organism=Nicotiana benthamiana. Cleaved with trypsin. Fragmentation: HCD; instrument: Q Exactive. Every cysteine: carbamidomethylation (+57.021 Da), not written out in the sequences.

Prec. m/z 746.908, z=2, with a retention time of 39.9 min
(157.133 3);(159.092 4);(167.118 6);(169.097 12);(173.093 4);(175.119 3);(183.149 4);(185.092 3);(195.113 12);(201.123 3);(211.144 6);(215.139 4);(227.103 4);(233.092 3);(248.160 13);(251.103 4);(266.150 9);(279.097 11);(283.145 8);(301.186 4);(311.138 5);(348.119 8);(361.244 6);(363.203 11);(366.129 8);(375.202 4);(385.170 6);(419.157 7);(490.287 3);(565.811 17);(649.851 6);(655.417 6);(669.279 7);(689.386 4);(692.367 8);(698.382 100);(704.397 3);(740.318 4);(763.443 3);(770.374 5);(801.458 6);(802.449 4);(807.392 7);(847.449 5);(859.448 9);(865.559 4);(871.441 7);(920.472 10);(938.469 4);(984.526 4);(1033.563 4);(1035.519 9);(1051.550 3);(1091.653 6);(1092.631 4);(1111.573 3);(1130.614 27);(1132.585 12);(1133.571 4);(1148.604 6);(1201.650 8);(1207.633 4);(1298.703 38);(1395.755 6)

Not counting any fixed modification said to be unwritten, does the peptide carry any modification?
Nope.

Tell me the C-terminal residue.
Lysine (K)

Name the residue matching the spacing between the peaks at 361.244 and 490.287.
The step is 129.043; glutamate (E) has residue mass 129.043 and matches it.

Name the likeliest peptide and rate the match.
PPPAPLLDMAELTK (99%)

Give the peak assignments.
698.382 -> y13^2+; 1298.703 -> y12; 1130.614 -> y10; 565.811 -> y10^2+; 248.160 -> y2; 169.097 -> internal-PA; 195.113 -> b2; 363.203 -> b4; 920.472 -> y8; 266.150 -> internal-PPA; 1201.650 -> y11; 692.367 -> y6; 807.392 -> y7; 649.851 -> y12^2+; 361.244 -> y3; 1395.755 -> y13; 211.144 -> internal-PL; 167.118 -> a2; 801.458 -> b8; 183.149 -> internal-PL-28; 1033.563 -> y9; 215.139 -> internal-LT; 490.287 -> y4

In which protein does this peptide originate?
Aquaporin PIP2-7-like (LOC104248967, A0A1U7YHP9, Nicotiana sylvestris), residues 21 to 34 (shared; other genes: 1).

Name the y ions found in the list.
y2, y3, y4, y6, y7, y8, y9, y10, y11, y12 and y13.

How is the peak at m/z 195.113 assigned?
mz=195.113; ion=b2; description=the first 2 residues (PP), charge 1+